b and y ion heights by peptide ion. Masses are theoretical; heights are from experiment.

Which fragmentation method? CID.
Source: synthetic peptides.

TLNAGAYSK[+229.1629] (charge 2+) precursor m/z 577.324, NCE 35
(215.139 : 5) = b2
(329.182 : 11) = b3
(349.208 : 2) = y4++
(376.276 : 54) = y1
(377.718 : 14) = y5++
(400.219 : 27) = b4
(413.237 : 2) = y6++
(457.241 : 10) = b5
(463.308 : 93) = y2
(470.258 : 40) = y7++
(526.801 : 3) = y8++
(528.278 : 38) = b6
(626.371 : 100) = y3
(691.341 : 27) = b7
(697.408 : 17) = y4
(754.430 : 49) = y5
(778.373 : 15) = b8
(825.467 : 24) = y6
(939.510 : 5) = y7

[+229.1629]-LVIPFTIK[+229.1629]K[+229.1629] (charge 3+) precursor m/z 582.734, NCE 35
(343.254 : 20) = b1
(367.270 : 5) = y2++
(376.276 : 13) = y1
(423.812 : 8) = y3++
(442.323 : 30) = b2
(474.336 : 12) = y4++
(547.871 : 3) = y5++
(555.407 : 43) = b3
(596.397 : 100) = y6++
(652.939 : 39) = y7++
(685.962 : 13) = b8++
(702.473 : 45) = y8++
(733.534 : 8) = y2
(799.528 : 5) = b5
(846.618 : 3) = y3
(900.576 : 3) = b6
(947.665 : 4) = y4
(1013.660 : 1) = b7
(1094.734 : 1) = y5
(1191.786 : 10) = y6

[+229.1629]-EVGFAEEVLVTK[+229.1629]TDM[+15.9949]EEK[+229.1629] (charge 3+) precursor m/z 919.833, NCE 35
(359.213 : 11) = b1
(376.276 : 11) = y1
(662.371 : 11) = b4
(733.408 : 11) = b5
(781.396 : 22) = y4
(862.451 : 11) = b6
(881.014 : 22) = b12++
(884.002 : 11) = y11++
(989.051 : 100) = b14++
(991.493 : 22) = b7
(1090.562 : 22) = b8
(1150.608 : 11) = y16++
(1191.611 : 11) = b17++
(1200.143 : 11) = y17++
(1203.646 : 11) = b9
(1302.714 : 22) = b10

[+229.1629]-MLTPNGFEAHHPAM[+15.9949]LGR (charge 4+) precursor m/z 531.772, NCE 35
(330.679 : 17) = y6++
(335.840 : 2) = y9+++
(345.224 : 1) = y3
(361.211 : 3) = b1
(399.208 : 8) = y7++
(427.877 : 17) = y11+++
(446.884 : 10) = y12+++
(467.737 : 15) = y8++
(474.295 : 14) = b2
(484.898 : 2) = y13+++
(488.913 : 2) = b11+++
(492.260 : 4) = y4
(503.256 : 21) = y9++
(517.249 : 100) = y14+++
(521.264 : 12) = b12+++
(544.943 : 4) = b13+++
(550.932 : 5) = y15+++
(563.297 : 1) = y5
(567.777 : 28) = y10++
(575.342 : 68) = b3
(593.955 : 1) = b14+++
(641.311 : 21) = y11++
(650.657 : 2) = b16+++
(660.350 : 11) = y6
(664.337 : 2) = b10++
(669.822 : 35) = y12++
(726.844 : 16) = y13++
(732.866 : 9) = b11++
(775.370 : 17) = y14++
(786.438 : 3) = b5
(797.409 : 3) = y7
(825.894 : 4) = y15++
(843.460 : 8) = b6

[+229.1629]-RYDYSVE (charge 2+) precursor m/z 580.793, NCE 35
(247.129 : 13) = y2
(334.161 : 2) = y3
(386.271 : 7) = b1
(414.216 : 24) = b4++
(457.732 : 74) = b5++
(497.224 : 15) = y4
(507.266 : 100) = b6++
(549.335 : 67) = b2
(664.362 : 43) = b3
(827.425 : 4) = b4
(914.457 : 20) = b5
(1013.525 : 13) = b6

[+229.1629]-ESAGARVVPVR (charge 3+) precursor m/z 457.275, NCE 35
(175.119 : 18) = y1
(186.124 : 1) = y3++
(359.213 : 5) = b1
(363.243 : 2) = y6++
(371.240 : 22) = y3
(398.761 : 1) = y7++
(401.224 : 26) = b6++
(427.272 : 4) = y8++
(446.245 : 5) = b2
(450.759 : 22) = b7++
(470.309 : 13) = y4
(500.293 : 29) = b8++
(506.307 : 15) = y10++
(517.282 : 6) = b3
(548.819 : 28) = b9++
(569.377 : 20) = y5
(574.303 : 9) = b4
(598.353 : 100) = b10++
(645.341 : 5) = b5

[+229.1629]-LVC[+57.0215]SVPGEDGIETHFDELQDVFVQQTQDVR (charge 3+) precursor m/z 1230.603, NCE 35
(343.254 : 3) = b1
(389.214 : 2) = y3
(442.323 : 11) = b2
(487.257 : 1) = y8++
(517.273 : 4) = y4
(602.353 : 11) = b3
(618.321 : 19) = y5
(667.839 : 2) = y11++
(689.385 : 26) = b4
(731.868 : 2) = y12++
(746.379 : 18) = y6
(788.454 : 89) = b5
(852.931 : 11) = y14++
(862.430 : 19) = b14++
(874.438 : 53) = y7
(885.507 : 6) = b6
(910.445 : 2) = y15++
(935.964 : 19) = b15++
(942.528 : 3) = b7
(973.506 : 39) = y8
(983.979 : 2) = y16++
(993.477 : 47) = b16++
(1052.508 : 24) = y17++
(1057.999 : 66) = b17++
(1071.571 : 14) = b8
(1103.032 : 21) = y18++
(1114.541 : 57) = b18++
(1120.575 : 74) = y9
(1167.553 : 10) = y19++
(1178.570 : 63) = b19++
(1186.598 : 65) = b9
(1219.643 : 30) = y10
(1236.083 : 33) = b20++
(1243.619 : 9) = b10
(1252.606 : 43) = y21++
(1285.618 : 100) = b21++
(1310.120 : 12) = y22++
(1334.670 : 47) = y11
(1356.703 : 20) = b11
(1359.152 : 76) = b22++
(1374.641 : 2) = y23++
(1403.152 : 3) = y24++
(1408.686 : 61) = b23++
(1451.678 : 52) = y25++
(1462.729 : 35) = y12
(1472.715 : 29) = b24++
(1485.746 : 33) = b12
(1501.212 : 2) = y26++
(1536.745 : 25) = b25++
(1544.728 : 6) = y27++
(1575.812 : 23) = y13
(1586.793 : 28) = b13
(1587.269 : 16) = b26++
(1624.744 : 10) = y28++
(1651.298 : 12) = b27++
(1674.278 : 11) = y29++
(1704.855 : 23) = y14
(1708.811 : 83) = b28++
(1723.852 : 7) = b14
(1758.346 : 29) = b29++
(1819.882 : 20) = y15
(1966.950 : 16) = y16
(1985.948 : 2) = b16

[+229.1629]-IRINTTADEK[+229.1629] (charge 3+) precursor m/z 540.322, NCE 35
(250.181 : 4) = b2++
(306.723 : 1) = b3++
(343.254 : 3) = b1
(363.745 : 5) = b4++
(376.276 : 29) = y1
(396.719 : 6) = y5++
(414.269 : 4) = b5++
(447.243 : 10) = y6++
(464.793 : 14) = b6++
(499.355 : 4) = b2
(500.311 : 15) = b7++
(504.264 : 7) = y7++
(505.318 : 86) = y2
(557.825 : 100) = b8++
(560.806 : 2) = y8++
(612.439 : 2) = b3
(620.345 : 34) = y3
(622.346 : 19) = b9++
(638.857 : 4) = y9++
(691.382 : 27) = y4
(726.482 : 2) = b4
(792.430 : 13) = y5
(827.530 : 1) = b5
(893.478 : 4) = y6
(928.578 : 2) = b6
(999.615 : 1) = b7
(1114.642 : 6) = b8
(1120.605 : 1) = y8
(1243.684 : 1) = b9

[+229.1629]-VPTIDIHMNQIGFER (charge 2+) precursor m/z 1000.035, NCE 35
(329.239 : 22) = b1
(503.300 : 1) = b7++
(508.251 : 6) = y4
(527.339 : 3) = b3
(566.272 : 2) = y9++
(621.336 : 5) = y5
(622.814 : 3) = y10++
(625.842 : 1) = b9++
(640.423 : 4) = b4
(680.327 : 1) = y11++
(689.871 : 4) = b10++
(736.869 : 3) = y12++
(746.413 : 2) = b11++
(749.394 : 6) = y6
(755.450 : 50) = b5
(774.924 : 16) = b12++
(787.393 : 1) = y13++
(835.920 : 54) = y14++
(848.458 : 2) = b13++
(863.437 : 12) = y7
(868.534 : 10) = b6
(912.979 : 14) = b14++
(994.477 : 1) = y8
(1005.593 : 4) = b7
(1131.536 : 28) = y9
(1136.634 : 5) = b8
(1244.620 : 58) = y10
(1250.677 : 2) = b9
(1359.647 : 14) = y11
(1378.735 : 3) = b10
(1472.731 : 3) = y12
(1491.819 : 2) = b11
(1573.779 : 3) = y13
(1670.832 : 100) = y14
(1824.952 : 9) = b14

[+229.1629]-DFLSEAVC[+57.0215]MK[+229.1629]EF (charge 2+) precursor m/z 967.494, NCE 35
(295.129 : 1) = y2
(345.197 : 21) = b1
(492.266 : 21) = b2
(557.285 : 1) = y7++
(605.350 : 24) = b3
(652.387 : 14) = y3
(692.382 : 13) = b4
(721.865 : 1) = y10++
(783.427 : 15) = y4
(820.433 : 59) = b10++
(821.424 : 39) = b5
(884.954 : 100) = b11++
(892.461 : 40) = b6
(943.458 : 39) = y5
(991.530 : 24) = b7
(1042.526 : 24) = y6
(1113.563 : 30) = y7
(1151.560 : 11) = b8
(1242.606 : 14) = y8
(1282.601 : 7) = b9
(1329.638 : 37) = y9
(1442.722 : 15) = y10
(1589.791 : 16) = y11

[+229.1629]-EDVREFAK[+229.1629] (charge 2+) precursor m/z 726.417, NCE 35
(359.213 : 3) = b1
(376.276 : 7) = y1
(440.266 : 2) = y5++
(447.313 : 5) = y2
(474.240 : 28) = b2
(489.800 : 100) = y6++
(538.782 : 2) = b7++
(547.314 : 14) = y7++
(573.308 : 2) = b3
(594.381 : 9) = y3
(729.409 : 1) = b4
(858.452 : 3) = b5
(879.525 : 2) = y5
(978.593 : 27) = y6
(1005.520 : 2) = b6
(1076.557 : 5) = b7
(1093.620 : 4) = y7